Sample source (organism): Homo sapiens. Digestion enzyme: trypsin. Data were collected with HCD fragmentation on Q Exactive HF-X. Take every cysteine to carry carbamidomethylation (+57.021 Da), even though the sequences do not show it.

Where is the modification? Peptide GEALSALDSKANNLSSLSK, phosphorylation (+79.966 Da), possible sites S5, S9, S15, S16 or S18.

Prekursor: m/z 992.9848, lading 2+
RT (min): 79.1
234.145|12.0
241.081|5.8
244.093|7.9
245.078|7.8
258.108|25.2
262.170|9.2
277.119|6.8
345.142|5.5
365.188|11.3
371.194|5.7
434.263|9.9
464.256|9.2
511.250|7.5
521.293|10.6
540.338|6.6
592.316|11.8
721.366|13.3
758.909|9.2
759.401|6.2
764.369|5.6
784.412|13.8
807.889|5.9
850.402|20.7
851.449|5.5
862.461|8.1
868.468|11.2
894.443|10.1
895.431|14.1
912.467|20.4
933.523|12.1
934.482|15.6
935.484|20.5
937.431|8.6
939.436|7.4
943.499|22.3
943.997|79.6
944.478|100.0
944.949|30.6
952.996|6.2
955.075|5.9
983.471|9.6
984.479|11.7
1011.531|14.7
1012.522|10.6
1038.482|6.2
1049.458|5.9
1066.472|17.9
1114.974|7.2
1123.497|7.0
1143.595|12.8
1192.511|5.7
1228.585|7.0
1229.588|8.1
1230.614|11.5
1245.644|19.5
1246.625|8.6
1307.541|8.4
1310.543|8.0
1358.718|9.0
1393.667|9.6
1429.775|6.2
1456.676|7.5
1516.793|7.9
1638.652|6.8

Compatible with y14++ at 764.369, y11+ at 1228.585 and y13+ at 1456.676: S9. Not compatible: S5. Localization to S9 is in line with y5+ at 521.293, y8+ at 862.461 and b11+ at 1123.497; localization to S15 is not. A fit to y4+ at 434.263, y5+ at 521.293 and y8+ at 862.461 is obtained with S9 and not with S16. The modification is placed on S9, which gives GEALSALDS(ph)KANNLSSLSK.

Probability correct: 99%
Ion assignments:
| m/z | ion |
|---|---|
| 234.145 | y2+ +SK |
| 434.263 | y4+ +SL |
| 521.293 | y5+ +S |
| 862.461 | y8+ +NNL |
| 1228.585 | y11+ +S(ph)KA |
| 1456.676 | y13+ +LD |
| 764.369 | y14++ +A |
| 807.889 | y15++ +S |
| 258.108 | b3+ +GEA |
| 371.194 | b4+ +L |
| 1123.497 | b11+ |
| 1245.644 | y12-H3PO4+ |
| 1358.718 | y13-H3PO4+ |
| 1429.775 | y14-H3PO4+ |
| 1516.793 | y15-H3PO4+ |
| 758.909 | y15-H3PO4++ |
| 511.250 | b6-H2O+ |
| 943.997 | precursor-H3PO4++ |
| 984.479 | precursor-NH3++ |
| 1229.588 | y11+ 13C |